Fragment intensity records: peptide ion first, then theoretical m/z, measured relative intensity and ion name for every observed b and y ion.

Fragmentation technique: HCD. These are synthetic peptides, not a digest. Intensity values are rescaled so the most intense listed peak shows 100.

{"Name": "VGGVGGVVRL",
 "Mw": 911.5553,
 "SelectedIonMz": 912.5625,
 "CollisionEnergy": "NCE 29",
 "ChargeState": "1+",
 "ions": {"214.119": [20, "b3"],"288.203": [14, "y2"],"313.187": [33, "b4"],"370.208": [12, "b5"],"387.271": [10, "y3"],"427.230": [58, "b6"],"526.298": [78, "b7"],"543.361": [8, "y5"],"625.367": [44, "b8"],"756.473": [18, "y8"],"781.468": [100, "b9"]}}

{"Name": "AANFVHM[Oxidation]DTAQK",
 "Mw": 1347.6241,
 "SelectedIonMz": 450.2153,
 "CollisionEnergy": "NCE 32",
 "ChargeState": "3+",
 "ions": {"143.081": [100, "b2"],"147.113": [64, "y1"],"257.124": [18, "b3"],"275.171": [22, "y2"],"346.208": [22, "y3"],"423.692": [91, "y7²⁺"],"447.256": [49, "y4"],"473.227": [30, "y8²⁺"],"546.761": [19, "y9²⁺"],"562.283": [36, "y5"],"603.782": [26, "y10²⁺"],"639.301": [21, "y11²⁺"],"709.319": [42, "y6"],"846.377": [68, "y7"],"945.446": [21, "y8"],"1003.430": [7, "b9"]}}

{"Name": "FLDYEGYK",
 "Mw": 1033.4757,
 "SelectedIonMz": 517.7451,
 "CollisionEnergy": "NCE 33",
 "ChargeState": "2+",
 "ions": {"147.113": [3, "y1"],"261.160": [25, "b2"],"310.176": [67, "y2"],"367.198": [4, "y3"],"376.187": [12, "b3"],"496.240": [2, "y4"],"659.304": [25, "y5"],"774.330": [100, "y6"],"887.415": [34, "y7"]}}

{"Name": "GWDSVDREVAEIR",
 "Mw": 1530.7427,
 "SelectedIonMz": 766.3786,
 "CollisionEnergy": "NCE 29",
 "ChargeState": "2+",
 "ions": {"175.119": [38, "y1"],"244.108": [13, "b2"],"288.203": [100, "y2"],"436.751": [74, "y7²⁺"],"488.283": [3, "y4"],"587.315": [93, "y10²⁺"],"644.828": [4, "y11²⁺"],"716.394": [9, "y6"],"945.406": [5, "b8"],"1115.512": [5, "b10"],"1244.554": [82, "b11"],"1357.638": [11, "b12"]}}

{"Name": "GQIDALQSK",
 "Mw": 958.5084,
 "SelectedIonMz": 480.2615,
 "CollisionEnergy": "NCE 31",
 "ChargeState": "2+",
 "ions": {"147.113": [5, "y1"],"186.087": [100, "b2"],"234.145": [19, "y2"],"299.171": [5, "b3"],"362.203": [20, "y3"],"387.721": [1, "y7²⁺"],"475.287": [20, "y4"],"546.325": [38, "y5"],"661.352": [91, "y6"],"774.436": [79, "y7"]}}

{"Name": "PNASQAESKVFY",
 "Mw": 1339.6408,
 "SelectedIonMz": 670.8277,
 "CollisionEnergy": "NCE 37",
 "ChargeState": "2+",
 "ions": {"182.081": [19, "y1"],"212.103": [100, "b2"],"283.140": [52, "b3"],"329.150": [35, "y2"],"370.172": [18, "b4"],"498.231": [14, "b5"],"506.757": [4, "b10²⁺"],"556.313": [6, "y4"],"569.268": [13, "b6"],"643.345": [10, "y5"],"698.310": [13, "b7"],"772.388": [2, "y6"],"785.342": [10, "b8"],"843.425": [4, "y7"],"913.437": [8, "b9"],"1012.506": [3, "b10"],"1058.515": [1, "y9"],"1243.595": [1, "y11"]}}

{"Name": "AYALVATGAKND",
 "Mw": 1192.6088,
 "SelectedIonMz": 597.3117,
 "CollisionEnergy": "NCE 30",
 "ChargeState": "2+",
 "ions": {"134.045": [3, "y1"],"235.108": [61, "b2"],"248.088": [10, "y2"],"306.145": [100, "b3"],"376.183": [19, "y3"],"419.229": [33, "b4"],"447.220": [5, "y4"],"504.241": [20, "y5"],"518.297": [11, "b5"],"589.334": [5, "b6"],"605.289": [39, "y6"],"676.326": [74, "y7"],"775.394": [50, "y8"],"888.479": [23, "y9"],"959.516": [27, "y10"]}}

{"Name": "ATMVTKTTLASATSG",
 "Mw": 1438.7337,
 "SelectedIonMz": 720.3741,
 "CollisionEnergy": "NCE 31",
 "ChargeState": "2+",
 "ions": {"163.071": [100, "y2"],"173.092": [75, "b2"],"264.119": [90, "y3"],"304.133": [45, "b3"],"335.156": [10, "y4"],"403.201": [55, "b4"],"422.188": [15, "y5"],"474.265": [10, "b9²⁺"],"493.225": [10, "y6"],"504.249": [35, "b5"],"509.784": [20, "b10²⁺"],"553.300": [35, "b11²⁺"],"632.344": [10, "b6"],"639.342": [25, "b13²⁺"],"733.391": [15, "b7"],"834.439": [20, "b8"],"936.500": [10, "y10"],"947.523": [45, "b9"],"1018.560": [45, "b10"],"1037.547": [25, "y11"],"1105.592": [25, "b11"],"1136.616": [10, "y12"],"1176.629": [25, "b12"]}}

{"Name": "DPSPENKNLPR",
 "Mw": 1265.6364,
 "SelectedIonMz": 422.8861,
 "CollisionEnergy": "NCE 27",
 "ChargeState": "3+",
 "ions": {"175.119": [5, "y1"],"213.087": [22, "b2"],"272.172": [32, "y2"],"300.119": [14, "b3"],"314.200": [4, "y5²⁺"],"371.222": [20, "y6²⁺"],"385.256": [12, "y3"],"435.743": [6, "y7²⁺"],"484.270": [100, "y8²⁺"],"499.299": [27, "y4"],"526.214": [1, "b5"],"527.786": [86, "y9²⁺"],"576.312": [6, "y10²⁺"],"627.394": [4, "y5"],"741.437": [13, "y6"],"768.352": [1, "b7"],"870.479": [6, "y7"],"967.532": [1, "y8"]}}

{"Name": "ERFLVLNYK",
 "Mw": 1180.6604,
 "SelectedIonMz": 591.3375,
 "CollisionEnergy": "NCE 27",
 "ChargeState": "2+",
 "ions": {"147.113": [34, "y1"],"286.151": [7, "b2"],"310.176": [54, "y2"],"379.732": [2, "b6²⁺"],"424.219": [23, "y3"],"433.219": [2, "b3"],"436.753": [6, "b7²⁺"],"518.285": [9, "b8²⁺"],"526.816": [38, "y8²⁺"],"537.303": [21, "y4"],"546.303": [12, "b4"],"636.372": [7, "y5"],"645.372": [46, "b5"],"758.456": [51, "b6"],"872.499": [100, "b7"],"896.524": [6, "y7"],"1035.562": [39, "b8"]}}